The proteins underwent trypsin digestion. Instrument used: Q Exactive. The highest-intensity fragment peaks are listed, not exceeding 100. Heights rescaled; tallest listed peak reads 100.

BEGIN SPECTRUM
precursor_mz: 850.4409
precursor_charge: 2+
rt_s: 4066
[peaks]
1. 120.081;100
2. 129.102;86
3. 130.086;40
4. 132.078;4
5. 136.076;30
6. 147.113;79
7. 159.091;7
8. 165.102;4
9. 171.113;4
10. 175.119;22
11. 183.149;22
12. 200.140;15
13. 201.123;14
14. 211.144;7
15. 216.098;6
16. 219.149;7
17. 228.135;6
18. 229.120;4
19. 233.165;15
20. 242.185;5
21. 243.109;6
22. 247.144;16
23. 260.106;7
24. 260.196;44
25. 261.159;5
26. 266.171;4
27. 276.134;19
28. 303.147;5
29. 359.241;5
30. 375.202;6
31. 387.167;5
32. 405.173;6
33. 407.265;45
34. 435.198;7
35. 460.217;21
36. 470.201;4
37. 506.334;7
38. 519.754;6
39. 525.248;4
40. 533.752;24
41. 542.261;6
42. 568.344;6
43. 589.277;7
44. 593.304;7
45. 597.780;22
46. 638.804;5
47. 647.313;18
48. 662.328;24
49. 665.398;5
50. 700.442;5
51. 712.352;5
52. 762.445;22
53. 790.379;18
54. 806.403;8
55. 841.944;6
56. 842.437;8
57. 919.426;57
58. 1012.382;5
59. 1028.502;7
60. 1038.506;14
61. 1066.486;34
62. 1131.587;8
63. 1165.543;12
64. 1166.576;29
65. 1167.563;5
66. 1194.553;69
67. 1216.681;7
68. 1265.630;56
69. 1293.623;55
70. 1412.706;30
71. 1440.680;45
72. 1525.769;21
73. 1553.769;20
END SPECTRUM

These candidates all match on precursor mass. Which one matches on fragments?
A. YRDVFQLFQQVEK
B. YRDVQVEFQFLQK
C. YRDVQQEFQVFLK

The answer is YRDVQQEFQVFLK, option C.

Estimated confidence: firm
Interpreted peaks: y1 147.11; y2 260.20; y3 407.27; y4 506.33; b3 435.20; b5 662.33; b6 790.38; b7 919.43; b7²⁺ 460.22; b8 1066.49; b8²⁺ 533.75; b9 1194.55; b9²⁺ 597.78; b10 1293.62; b10²⁺ 647.31; b11 1440.68; b12 1553.77; y1-H2O 129.10; y1-NH3 130.09; y2-H2O 242.19; b2-NH3 303.15; b10-NH3²⁺ 638.80; a10 1265.63; a12 1525.77; int VQ-CO 200.14; int VF-CO 219.15; int VQ 228.14; int FL-CO 233.17; int VF 247.14; int FL 261.16; int FQ 276.13; int FQV 375.20; immonium F 120.08; immonium Y 136.08